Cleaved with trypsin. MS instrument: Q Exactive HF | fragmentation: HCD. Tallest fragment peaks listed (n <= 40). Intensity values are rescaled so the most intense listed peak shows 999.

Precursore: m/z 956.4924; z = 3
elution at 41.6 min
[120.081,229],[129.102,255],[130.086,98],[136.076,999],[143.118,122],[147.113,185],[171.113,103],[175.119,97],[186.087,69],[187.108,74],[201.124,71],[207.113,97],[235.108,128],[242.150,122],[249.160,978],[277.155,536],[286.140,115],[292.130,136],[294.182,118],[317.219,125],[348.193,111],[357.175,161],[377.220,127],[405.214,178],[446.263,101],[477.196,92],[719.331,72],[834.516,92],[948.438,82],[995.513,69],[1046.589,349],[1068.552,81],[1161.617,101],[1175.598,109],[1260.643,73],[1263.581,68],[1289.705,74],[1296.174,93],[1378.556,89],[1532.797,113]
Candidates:
- IYAGIDVFDIEVNEKDPDKFIEAVK (0.99)
Mass error: -3.0 ppm
Matched intensity: 88%
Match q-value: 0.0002
Observed mass: 2866.455 Da
Order taken from the database: I1-Y2, D6-V7, F8-V12, N13-E14, P17-D18, K19-I21, A23-V24
Peaks accounted for: 120.081 is immonium F, 129.102 is y1-H2O, 130.086 is y1-NH3, 136.076 is immonium Y, 143.118 is GI-CO internal, 147.113 is y1, 171.113 is GI internal, 207.113 is YA-CO internal, 235.108 is YA internal, 242.150 is AGI internal, 249.160 is a2, 277.155 is b2, 286.140 is GID internal, 292.130 is YAG internal, 317.219 is y3, 348.193 is b3, 357.175 is AGID internal, 377.220 is a4, 405.214 is b4, 446.263 is y4, 477.196 is DVFD internal, 834.516 is y7, 1046.589 is y9, 1068.552 is y18++, 1161.617 is y10, 1175.598 is y20++, 1260.643 is y22++, 1289.705 is y11, 1296.174 is y23++, 1532.797 is y13